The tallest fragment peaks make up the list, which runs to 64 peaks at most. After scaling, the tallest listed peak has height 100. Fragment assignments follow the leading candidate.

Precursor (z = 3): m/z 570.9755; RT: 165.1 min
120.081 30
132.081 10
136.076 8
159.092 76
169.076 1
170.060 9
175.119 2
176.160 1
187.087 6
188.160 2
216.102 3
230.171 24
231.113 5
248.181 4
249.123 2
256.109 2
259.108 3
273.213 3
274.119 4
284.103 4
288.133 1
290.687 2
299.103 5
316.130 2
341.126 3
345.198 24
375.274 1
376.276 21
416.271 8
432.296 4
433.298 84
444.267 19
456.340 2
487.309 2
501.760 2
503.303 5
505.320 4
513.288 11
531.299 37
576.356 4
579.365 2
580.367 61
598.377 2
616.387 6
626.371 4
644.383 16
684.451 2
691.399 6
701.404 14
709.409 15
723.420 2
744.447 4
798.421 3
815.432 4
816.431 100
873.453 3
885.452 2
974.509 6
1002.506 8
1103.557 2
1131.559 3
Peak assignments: 376.276 (y1+ +K[TMT6plex]), 433.298 (y2+ +G), 580.367 (y3+ +F), 290.687 (y3++), 709.409 (y4+ +E), 345.198 (b1+ +[TMT6plex]-D), 444.267 (b2+ +V), 531.299 (b3+ +S), 644.383 (b4+ +L), 701.404 (b5+ +G), 816.431 (b6+ +D), 1002.506 (b7+ +W), 1131.559 (b8+ +E), 691.399 (y4-H2O+), 513.288 (b3-H2O+), 626.371 (b4-H2O+), 798.421 (b6-H2O+), 416.271 (a2+), 503.303 (a3+), 616.387 (a4+), 1103.557 (a8+), 288.133 (internal WE-CO), 316.130 (internal WE), 120.081 (immonium F), 159.092 (immonium W), 230.171 (whole tag)
Leading candidate: [TMT6plex]-DVSLGDWEFGK[TMT6plex]
Certainty: 99%
Close rivals: none in contention
Modifications: a TMT 6/10/11-plex tag on the N-terminus and a TMT 6/10/11-plex tag on K11
Mass error: +1.0 ppm
Backbone bonds with an ion: 10 of 10
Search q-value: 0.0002
Source protein: 182 kDa tankyrase-1-binding protein (TNKS1BP1, Q9C0C2)
Location: 880-890
Measured neutral mass: 1709.905 Da

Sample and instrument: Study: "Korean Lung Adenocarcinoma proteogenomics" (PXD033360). Taxonomy: Homo sapiens. Recorded for this sample: material: lung tissue; clinical group: never-smoker lung adenocarcinoma without EGFR or ALK alteration; extract: tryptic peptides, high-pH reversed-phase fraction, global proteome; fraction: 16. The peptides come from proteins digested with trypsin. Fragmentation was carried out by HCD, with Q Exactive as the instrument.